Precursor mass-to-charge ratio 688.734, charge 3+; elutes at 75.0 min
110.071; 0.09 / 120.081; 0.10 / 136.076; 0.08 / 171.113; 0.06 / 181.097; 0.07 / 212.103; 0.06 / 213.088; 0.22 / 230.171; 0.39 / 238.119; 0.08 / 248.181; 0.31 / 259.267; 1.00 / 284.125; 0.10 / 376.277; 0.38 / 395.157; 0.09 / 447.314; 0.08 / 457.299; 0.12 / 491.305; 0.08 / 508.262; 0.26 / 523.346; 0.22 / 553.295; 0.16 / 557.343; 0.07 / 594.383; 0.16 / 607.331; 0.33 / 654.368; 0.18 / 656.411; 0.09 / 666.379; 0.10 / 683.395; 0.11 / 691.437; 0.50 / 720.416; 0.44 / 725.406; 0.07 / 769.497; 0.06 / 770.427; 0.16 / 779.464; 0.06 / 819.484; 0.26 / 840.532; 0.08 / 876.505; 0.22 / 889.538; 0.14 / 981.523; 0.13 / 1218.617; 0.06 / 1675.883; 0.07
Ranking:
- [+229.1629]-YDVIVGPTTPTPAFK[+229.1629] 99%
Mods: a TMT 6/10/11-plex tag on the N-terminus and a TMT 6/10/11-plex tag on K15; Calculated mass: 2063.1709 Da; Share of listed intensity explained: 48%; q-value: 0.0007; From protein: Glutamyl-tRNA(Gln) amidotransferase subunit A (gatA, O06491); Species: Bacillus subtilis; Observed mass: 2063.180 Da; Residues the ladder does not order: Y1-D2, P7-T9, P10-T11
Labelled peaks:
| m/z | ion |
|---|---|
| 120.081 | Imm-F |
| 136.076 | Imm-Y |
| 230.171 | cleaved tag |
| 376.277 | y1 |
| 508.262 | b2 |
| 523.346 | y2 |
| 594.383 | y3 |
| 607.331 | b3 |
| 691.437 | y4 |
| 720.416 | b4 |
| 819.484 | b5 |
| 876.505 | b6 |
| 889.538 | y6 |
Apparently also in the isolation window: [+229.1629]-INPESPNIQAIVIAPTR, charge 3, m/z 688.06; its peaks: b2 457.299, y5 557.343, y6 656.411, b4 683.395, y7 769.497, b5 770.427, y8 840.532, b7 981.523

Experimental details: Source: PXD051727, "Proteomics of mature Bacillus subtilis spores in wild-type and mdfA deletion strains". In terms of species, the sample is from Bacillus subtilis PY79. Conditions of this sample: strain: PY79; material: mature spores; extract: high pH reversed-phase peptide fraction; fraction: 5. Proteins were subjected to digestion with trypsin. For these measurements the instrument was Orbitrap Fusion.